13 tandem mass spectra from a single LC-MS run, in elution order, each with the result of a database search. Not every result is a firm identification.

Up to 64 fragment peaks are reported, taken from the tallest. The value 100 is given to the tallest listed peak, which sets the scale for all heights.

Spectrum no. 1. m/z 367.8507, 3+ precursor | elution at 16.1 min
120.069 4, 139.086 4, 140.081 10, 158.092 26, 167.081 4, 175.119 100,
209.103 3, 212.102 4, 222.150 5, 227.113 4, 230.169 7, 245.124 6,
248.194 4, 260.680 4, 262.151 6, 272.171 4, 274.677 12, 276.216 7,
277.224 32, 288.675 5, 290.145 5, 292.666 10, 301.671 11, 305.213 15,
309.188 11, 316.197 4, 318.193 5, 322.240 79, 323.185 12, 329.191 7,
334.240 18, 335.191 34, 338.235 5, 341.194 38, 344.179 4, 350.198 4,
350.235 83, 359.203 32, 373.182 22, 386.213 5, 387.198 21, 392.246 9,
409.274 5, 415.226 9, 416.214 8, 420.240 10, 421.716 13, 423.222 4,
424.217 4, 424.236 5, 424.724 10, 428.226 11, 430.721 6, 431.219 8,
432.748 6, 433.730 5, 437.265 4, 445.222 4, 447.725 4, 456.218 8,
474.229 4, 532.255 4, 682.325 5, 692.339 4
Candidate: none found

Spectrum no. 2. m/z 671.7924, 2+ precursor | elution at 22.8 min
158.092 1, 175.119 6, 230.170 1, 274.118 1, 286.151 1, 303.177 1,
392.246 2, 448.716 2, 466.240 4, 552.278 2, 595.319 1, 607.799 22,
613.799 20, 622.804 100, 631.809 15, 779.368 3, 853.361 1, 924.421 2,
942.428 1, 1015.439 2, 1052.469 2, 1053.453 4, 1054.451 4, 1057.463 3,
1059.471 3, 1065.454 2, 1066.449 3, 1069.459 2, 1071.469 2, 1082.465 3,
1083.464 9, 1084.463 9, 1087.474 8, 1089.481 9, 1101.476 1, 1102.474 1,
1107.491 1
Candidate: [TMTpro]-SC[Carbamidomethyl]AS[Phospho]SYQR, 40%; else [TMTpro]-SC[Carbamidomethyl]ASS[Phospho]YQR, 40%; else other, 20%
Too few site-determining ions to place the modification firmly.
Identified fragments under the best match: 175.119 is y1+; 303.177 is y2+; 466.240 is y3+; 392.246 is b1+; 552.278 is b2+; 158.092 is y1-NH3+; 286.151 is y2-NH3+; 853.361 is y7-H3PO4+; 779.368 is b5-H3PO4+; 942.428 is b6-H3PO4+; 595.319 is a3+; 622.804 is parent-H3PO4++

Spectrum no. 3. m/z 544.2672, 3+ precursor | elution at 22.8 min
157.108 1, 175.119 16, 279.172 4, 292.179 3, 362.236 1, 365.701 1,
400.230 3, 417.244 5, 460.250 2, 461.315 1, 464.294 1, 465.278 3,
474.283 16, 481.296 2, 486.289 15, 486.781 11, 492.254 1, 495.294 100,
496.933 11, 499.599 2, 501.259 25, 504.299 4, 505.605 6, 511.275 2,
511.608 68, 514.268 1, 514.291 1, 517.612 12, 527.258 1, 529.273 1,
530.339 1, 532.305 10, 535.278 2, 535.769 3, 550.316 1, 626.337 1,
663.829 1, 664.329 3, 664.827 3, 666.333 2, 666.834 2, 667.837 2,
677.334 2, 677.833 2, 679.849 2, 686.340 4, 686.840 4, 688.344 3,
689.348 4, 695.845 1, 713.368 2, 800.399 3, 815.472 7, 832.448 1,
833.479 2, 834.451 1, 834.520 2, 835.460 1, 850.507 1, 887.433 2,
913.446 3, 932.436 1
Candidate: [TMTpro]-GTS[Phospho]PSSSSRPQR, 85%; else [TMTpro]-GTSPS[Phospho]SSSRPQR, 10%
Too few site-determining ions to place the modification firmly.
Mods: a TMTpro tag on the N-terminus and phosphorylation on S3; Theoretical neutral mass: 1629.7797 Da; Mass error: +0.1 ppm
Identified fragments under the best match: 175.119 is y1+; 400.230 is y3+; 365.701 is y6++; 501.259 is y9++; 362.236 is b1+; 157.108 is y1-H2O+; 626.337 is y5-NH3+; 713.368 is y6-NH3+; 800.399 is y7-NH3+; 887.433 is y8-NH3+; 492.254 is y9-H2O++; 535.769 is y10-H3PO4++; 532.305 is b3-H3PO4+; 679.849 is b11-H3PO4++; 511.608 is parent-H3PO4+++

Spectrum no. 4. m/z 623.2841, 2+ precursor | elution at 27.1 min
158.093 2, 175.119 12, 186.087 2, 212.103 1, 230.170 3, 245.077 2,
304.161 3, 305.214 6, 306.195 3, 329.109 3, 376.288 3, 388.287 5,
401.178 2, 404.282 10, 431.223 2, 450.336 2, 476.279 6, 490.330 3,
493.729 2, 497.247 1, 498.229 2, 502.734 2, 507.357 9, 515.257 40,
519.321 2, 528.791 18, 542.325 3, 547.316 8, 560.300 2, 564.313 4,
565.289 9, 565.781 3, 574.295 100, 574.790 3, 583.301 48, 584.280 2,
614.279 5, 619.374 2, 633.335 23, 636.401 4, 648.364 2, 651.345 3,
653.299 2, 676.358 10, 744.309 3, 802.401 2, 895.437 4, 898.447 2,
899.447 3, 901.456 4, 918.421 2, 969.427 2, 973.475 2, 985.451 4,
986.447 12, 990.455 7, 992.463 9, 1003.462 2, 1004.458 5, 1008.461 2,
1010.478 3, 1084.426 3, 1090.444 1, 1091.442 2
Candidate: [TMTpro]-VC[Carbamidomethyl]S[Phospho]PNER, 85%; else other, 15%
Mods: a TMTpro tag on the N-terminus, carbamidomethylation on C2 and phosphorylation on S3; Theoretical neutral mass: 1244.5545 Da; Mass error: -0.7 ppm
Identified fragments: 175.119 is y1+; 304.161 is y2+; 515.257 is y4+; 404.282 is b1+; 564.313 is b2+; 158.093 is y1-NH3+; 401.178 is y3-NH3+; 497.247 is y4-H2O+; 498.229 is y4-NH3+; 584.280 is y5-H3PO4+; 744.309 is y6-H3PO4+; 633.335 is b3-H3PO4+; 973.475 is b6-H3PO4+; 376.288 is a1+; 574.295 is parent-H3PO4++; 614.279 is parent-H2O++; 212.103 is PN internal; 305.214 is cleaved tag

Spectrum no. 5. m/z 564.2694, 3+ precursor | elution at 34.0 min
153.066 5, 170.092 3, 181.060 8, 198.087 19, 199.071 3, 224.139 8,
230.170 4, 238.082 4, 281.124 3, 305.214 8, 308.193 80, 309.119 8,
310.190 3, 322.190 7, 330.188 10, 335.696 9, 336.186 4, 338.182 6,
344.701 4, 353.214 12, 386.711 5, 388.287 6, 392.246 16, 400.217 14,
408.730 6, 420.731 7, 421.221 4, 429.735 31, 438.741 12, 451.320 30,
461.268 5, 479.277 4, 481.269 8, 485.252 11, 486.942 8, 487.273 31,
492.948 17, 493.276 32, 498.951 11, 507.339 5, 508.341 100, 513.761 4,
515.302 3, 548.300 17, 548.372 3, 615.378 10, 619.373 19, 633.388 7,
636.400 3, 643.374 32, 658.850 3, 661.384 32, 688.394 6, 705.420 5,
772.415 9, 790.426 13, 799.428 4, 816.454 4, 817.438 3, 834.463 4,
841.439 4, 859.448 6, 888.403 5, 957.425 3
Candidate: [TMTpro]-SSS[Phospho]LES[Phospho]QGK[TMTpro], 90%; else [TMTpro]-SS[Phospho]SLES[Phospho]QGK[TMTpro], 5%
Too few site-determining ions to place the modification firmly.
Mods: a TMTpro tag on the N-terminus, phosphorylation on S3, phosphorylation on S6 and a TMTpro tag on K9; Theoretical neutral mass: 1689.7873 Da; Mass error: -0.5 ppm
Identified fragments under the best match: 451.320 is y1+; 508.341 is y2+; 636.400 is y3+; 392.246 is b1+; 479.277 is b2+; 888.403 is b5+; 619.373 is y3-NH3+; 310.190 is y3-NH3++; 705.420 is y4-H3PO4+; 353.214 is y4-H3PO4++; 834.463 is y5-H3PO4+; 461.268 is b2-H2O+; 548.300 is b3-H3PO4+; 661.384 is b4-H3PO4+; 790.426 is b5-H3PO4+; 957.425 is b6-H3PO4+; 305.214 is cleaved tag

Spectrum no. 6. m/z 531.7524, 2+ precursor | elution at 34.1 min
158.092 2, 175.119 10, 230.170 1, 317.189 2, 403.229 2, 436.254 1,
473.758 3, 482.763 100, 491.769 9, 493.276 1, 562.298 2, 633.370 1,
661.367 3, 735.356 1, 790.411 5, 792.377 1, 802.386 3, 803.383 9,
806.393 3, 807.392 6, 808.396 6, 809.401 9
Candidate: unknown

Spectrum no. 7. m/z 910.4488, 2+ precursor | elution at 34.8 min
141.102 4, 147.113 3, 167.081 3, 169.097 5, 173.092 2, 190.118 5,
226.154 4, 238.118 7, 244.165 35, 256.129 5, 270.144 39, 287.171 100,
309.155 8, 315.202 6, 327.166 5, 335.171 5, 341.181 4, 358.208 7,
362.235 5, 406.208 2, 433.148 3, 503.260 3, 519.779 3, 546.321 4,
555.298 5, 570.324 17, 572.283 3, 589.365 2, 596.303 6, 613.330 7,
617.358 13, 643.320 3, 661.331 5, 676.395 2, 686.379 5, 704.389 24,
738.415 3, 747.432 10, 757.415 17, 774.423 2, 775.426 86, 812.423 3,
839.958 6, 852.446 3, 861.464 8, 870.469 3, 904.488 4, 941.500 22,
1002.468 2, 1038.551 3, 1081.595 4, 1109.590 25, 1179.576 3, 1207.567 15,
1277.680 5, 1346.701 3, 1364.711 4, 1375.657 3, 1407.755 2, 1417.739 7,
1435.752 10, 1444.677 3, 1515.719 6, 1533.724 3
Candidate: unassigned

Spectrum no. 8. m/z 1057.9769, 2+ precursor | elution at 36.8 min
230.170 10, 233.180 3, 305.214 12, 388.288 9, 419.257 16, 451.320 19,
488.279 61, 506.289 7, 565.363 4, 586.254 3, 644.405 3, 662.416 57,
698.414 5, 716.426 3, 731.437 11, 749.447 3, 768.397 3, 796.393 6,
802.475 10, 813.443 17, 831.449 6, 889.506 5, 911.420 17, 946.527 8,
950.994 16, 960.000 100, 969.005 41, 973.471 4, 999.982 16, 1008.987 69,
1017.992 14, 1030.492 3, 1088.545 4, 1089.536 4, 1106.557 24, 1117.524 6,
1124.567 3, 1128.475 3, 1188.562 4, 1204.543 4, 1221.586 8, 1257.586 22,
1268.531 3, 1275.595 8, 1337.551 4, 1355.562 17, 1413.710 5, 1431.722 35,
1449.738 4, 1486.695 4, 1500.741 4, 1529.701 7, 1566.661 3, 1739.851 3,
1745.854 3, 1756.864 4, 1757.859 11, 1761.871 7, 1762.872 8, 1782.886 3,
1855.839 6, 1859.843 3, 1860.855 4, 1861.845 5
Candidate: [TMTpro]-NS[Phospho]PLDC[Carbamidomethyl]GSAS[Phospho]PNK[TMTpro], 99%
Mods: a TMTpro tag on the N-terminus, phosphorylation on S2, carbamidomethylation on C6, phosphorylation on S10 and a TMTpro tag on K13; Theoretical neutral mass: 2113.9402 Da; Mass error: -0.4 ppm
Identified fragments: 451.320 is y1+; 565.363 is y2+; 662.416 is y3+; 1204.543 is y8+; 1529.701 is y11+; 419.257 is b1+; 586.254 is b2+; 796.393 is b4+; 911.420 is b5+; 1128.475 is b7+; 644.405 is y3-H2O+; 731.437 is y4-H3PO4+; 802.475 is y5-H3PO4+; 889.506 is y6-H3PO4+; 946.527 is y7-H3PO4+; 1106.557 is y8-H3PO4+; 1221.586 is y9-H3PO4+; 1431.722 is y11-H3PO4+; 488.279 is b2-H3PO4+; 698.414 is b4-H3PO4+; 813.443 is b5-H3PO4+; 973.471 is b6-H3PO4+; 1030.492 is b7-H3PO4+; 1117.524 is b8-H3PO4+; 1188.562 is b9-H3PO4+; 1268.531 is b9-H2O+; 1355.562 is b10-H3PO4+; 1566.661 is b12-H3PO4+; 768.397 is a4+; 1008.987 is parent-H3PO4++; 305.214 is cleaved tag

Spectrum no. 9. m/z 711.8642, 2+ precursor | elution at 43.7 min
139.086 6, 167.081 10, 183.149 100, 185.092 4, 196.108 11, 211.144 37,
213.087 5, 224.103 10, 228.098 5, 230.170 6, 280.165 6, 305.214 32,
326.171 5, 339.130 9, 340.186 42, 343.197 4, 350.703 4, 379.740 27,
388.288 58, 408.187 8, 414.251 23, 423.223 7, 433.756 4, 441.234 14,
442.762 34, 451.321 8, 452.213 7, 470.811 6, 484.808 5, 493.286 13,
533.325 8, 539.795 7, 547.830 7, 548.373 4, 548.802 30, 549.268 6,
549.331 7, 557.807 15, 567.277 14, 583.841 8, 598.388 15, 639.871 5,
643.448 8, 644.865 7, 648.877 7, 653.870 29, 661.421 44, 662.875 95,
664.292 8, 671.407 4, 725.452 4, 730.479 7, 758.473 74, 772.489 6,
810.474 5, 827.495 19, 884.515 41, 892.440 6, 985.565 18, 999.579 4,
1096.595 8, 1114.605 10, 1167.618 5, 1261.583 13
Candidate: not identified

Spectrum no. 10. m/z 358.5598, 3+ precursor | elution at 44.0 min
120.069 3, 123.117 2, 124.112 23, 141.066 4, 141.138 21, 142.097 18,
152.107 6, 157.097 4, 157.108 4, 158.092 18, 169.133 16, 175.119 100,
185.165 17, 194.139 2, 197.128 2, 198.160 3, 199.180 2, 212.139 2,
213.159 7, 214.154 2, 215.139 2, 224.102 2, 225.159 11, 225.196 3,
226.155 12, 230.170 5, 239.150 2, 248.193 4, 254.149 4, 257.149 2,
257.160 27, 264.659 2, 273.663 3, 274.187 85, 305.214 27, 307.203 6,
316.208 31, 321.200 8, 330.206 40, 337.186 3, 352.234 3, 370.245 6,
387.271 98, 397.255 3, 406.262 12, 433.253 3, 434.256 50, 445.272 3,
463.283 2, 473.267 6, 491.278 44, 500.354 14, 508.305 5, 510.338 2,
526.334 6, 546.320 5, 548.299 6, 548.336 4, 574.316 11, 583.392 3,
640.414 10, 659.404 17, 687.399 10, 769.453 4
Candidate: no reliable match

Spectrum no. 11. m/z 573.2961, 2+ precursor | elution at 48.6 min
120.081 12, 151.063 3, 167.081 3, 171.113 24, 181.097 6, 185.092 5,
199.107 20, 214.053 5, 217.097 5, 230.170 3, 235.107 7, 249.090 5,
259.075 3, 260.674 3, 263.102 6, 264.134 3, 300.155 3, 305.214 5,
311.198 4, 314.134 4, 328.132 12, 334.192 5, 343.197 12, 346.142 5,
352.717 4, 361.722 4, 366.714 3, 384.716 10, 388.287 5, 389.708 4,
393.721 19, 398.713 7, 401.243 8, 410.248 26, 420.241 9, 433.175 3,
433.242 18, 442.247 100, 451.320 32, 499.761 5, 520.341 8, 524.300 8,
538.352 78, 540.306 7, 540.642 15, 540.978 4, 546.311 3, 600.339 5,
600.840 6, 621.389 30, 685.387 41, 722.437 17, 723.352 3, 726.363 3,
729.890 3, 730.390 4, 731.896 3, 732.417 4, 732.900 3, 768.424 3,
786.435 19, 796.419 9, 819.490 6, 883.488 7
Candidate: no confident match

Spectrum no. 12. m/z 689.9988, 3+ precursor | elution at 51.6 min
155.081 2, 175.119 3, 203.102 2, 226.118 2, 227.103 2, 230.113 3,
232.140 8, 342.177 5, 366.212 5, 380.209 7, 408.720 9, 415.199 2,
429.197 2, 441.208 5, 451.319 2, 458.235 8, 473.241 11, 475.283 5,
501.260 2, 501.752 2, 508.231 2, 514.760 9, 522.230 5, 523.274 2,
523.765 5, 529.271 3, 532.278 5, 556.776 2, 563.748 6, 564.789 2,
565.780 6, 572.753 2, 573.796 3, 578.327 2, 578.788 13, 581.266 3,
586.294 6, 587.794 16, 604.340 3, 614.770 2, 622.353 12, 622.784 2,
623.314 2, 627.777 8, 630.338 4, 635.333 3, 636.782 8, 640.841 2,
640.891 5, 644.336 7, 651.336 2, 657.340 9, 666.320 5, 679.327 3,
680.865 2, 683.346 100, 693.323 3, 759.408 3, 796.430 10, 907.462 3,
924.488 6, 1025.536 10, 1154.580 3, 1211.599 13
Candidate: no reliable match

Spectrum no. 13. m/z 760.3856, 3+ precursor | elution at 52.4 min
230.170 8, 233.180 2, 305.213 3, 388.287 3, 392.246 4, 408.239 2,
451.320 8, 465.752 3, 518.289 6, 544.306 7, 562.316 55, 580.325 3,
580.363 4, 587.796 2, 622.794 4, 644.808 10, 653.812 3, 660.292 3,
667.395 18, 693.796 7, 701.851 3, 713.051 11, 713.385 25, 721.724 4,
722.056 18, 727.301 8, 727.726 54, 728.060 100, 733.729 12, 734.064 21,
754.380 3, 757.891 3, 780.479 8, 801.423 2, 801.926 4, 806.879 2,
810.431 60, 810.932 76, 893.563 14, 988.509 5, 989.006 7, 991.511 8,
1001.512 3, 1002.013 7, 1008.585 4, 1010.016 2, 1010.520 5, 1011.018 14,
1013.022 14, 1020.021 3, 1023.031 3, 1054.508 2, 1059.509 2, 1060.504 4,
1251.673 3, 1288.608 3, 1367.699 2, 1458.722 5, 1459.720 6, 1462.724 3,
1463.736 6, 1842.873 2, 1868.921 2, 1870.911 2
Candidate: unidentified

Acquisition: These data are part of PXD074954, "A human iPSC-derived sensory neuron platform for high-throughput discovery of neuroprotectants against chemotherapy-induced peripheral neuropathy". The sample was sourced from Homo sapiens. Conditions of this sample: run type: fraction series; extract: Fe-NTA phosphopeptide enrichment; fraction: 9. The enzyme used for digestion was trypsin. Data were collected with HCD fragmentation on Orbitrap Ascend.